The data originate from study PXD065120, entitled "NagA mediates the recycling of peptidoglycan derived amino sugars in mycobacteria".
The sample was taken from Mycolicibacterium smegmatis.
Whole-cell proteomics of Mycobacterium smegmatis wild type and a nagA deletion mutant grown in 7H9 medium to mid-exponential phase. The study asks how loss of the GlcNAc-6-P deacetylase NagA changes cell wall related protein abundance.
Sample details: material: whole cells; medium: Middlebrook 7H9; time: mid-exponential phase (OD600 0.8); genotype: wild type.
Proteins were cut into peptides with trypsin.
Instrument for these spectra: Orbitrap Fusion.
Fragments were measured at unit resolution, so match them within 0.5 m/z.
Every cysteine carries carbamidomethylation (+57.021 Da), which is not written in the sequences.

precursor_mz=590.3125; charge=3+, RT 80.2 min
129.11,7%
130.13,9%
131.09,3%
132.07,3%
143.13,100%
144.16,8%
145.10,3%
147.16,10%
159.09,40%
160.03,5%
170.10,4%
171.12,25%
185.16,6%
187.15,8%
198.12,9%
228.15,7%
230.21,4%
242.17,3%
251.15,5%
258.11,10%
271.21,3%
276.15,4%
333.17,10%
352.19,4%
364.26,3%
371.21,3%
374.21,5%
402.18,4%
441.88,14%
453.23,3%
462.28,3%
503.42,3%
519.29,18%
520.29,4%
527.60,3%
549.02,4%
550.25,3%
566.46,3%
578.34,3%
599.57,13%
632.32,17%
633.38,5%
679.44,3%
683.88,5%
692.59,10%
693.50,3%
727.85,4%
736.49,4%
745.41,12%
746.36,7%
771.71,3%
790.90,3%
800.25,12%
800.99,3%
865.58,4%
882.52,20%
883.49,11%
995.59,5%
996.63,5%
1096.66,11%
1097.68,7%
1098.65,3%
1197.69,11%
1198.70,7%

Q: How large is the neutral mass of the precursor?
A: 1767.916 Da; that is (m/z − 1.00728) times 3.

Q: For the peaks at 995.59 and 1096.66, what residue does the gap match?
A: The gap amounts to 101.07; the matching residue is threonine (T) at residue mass 101.05.

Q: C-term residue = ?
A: Lysine, i.e. K.

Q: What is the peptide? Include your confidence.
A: GLGSAWTTLHLLGEGEK 99%

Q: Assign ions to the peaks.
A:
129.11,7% y1-H2O
130.13,9% y1-NH3
131.09,3% ?
132.07,3% ?
143.13,100% a2
144.16,8% ?
145.10,3% ?
147.16,10% y1
159.09,40% immonium W
160.03,5% ?
170.10,4% ?
171.12,25% b2
185.16,6% ?
187.15,8% ?
198.12,9% ?
228.15,7% b3
230.21,4% ?
242.17,3% ?
251.15,5% ?
258.11,10% y2-H2O
271.21,3% ?
276.15,4% y2
333.17,10% y3
352.19,4% ?
364.26,3% ?
371.21,3% ?
374.21,5% ?
402.18,4% ?
441.88,14% y8^2
453.23,3% ?
462.28,3% y4
503.42,3% ?
519.29,18% y5
520.29,4% y5 13C
527.60,3% ?
549.02,4% y10^2
550.25,3% ?
566.46,3% ?
578.34,3% ?
599.57,13% y11^2
632.32,17% y6
633.38,5% y6 13C
679.44,3% ?
683.88,5% ?
692.59,10% y12^2
693.50,3% ?
727.85,4% y13^2
736.49,4% ?
745.41,12% y7
746.36,7% y7 13C
771.71,3% ?
790.90,3% ?
800.25,12% y15^2
800.99,3% ?
865.58,4% ?
882.52,20% y8
883.49,11% y8 13C
995.59,5% y9
996.63,5% ?
1096.66,11% y10
1097.68,7% y10 13C
1098.65,3% ?
1197.69,11% y11
1198.70,7% y11 13C

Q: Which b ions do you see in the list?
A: b2 and b3.

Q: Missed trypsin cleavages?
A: None were missed.

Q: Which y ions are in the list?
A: y1, y2, y3, y4, y5, y6, y7, y8, y9, y10, y11, y12, y13 and y15.

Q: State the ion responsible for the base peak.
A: The signal at m/z 143.13 is annotated a2: the first 2 residues (GL), charge 1+, minus CO.